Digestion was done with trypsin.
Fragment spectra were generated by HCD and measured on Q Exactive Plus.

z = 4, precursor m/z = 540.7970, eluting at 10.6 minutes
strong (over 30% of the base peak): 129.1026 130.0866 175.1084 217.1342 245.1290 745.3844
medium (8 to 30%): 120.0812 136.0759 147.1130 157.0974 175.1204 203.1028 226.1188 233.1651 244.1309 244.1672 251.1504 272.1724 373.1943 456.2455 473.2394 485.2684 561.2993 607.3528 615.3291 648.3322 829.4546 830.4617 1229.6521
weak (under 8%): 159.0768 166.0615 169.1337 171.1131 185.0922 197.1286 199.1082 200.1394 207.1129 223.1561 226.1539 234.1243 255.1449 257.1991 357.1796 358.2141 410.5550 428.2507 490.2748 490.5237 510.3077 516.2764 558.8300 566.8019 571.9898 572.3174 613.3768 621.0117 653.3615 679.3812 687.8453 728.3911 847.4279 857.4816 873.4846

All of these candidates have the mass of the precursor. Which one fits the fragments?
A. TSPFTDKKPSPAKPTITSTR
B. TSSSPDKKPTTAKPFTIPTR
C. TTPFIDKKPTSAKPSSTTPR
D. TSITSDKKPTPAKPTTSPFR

C fits best. Matched b and y ions stand at 1 for A, 1 for B, 18 for C and 1 for D.

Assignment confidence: firm, 99%
Marked peaks:
immonium F: 120.0812
a(2): 175.1084
y(1): 175.1204
b(2)-H2O: 185.0922
b(2): 203.1028
y(2)-NH3: 255.1449
y(2): 272.1724
internal-PTSA: 357.1796
internal-PFI: 358.2141
y(7)++: 373.1943
y(12)+++: 410.5550
internal-PFID: 473.2394
y(18)++++: 490.2748
y(18)++++ 13C: 490.5237
y(10)++: 516.2764
y(5): 561.2993
y(11)++: 566.8019
y(16)+++: 571.9898
y(12)++: 615.3291
y(17)+++: 621.0117
y(6): 648.3322
y(18)+++: 653.3615
y(13)++: 679.3812
y(7): 745.3844
y(16)++: 857.4816
y(8): 873.4846
y(12): 1229.6521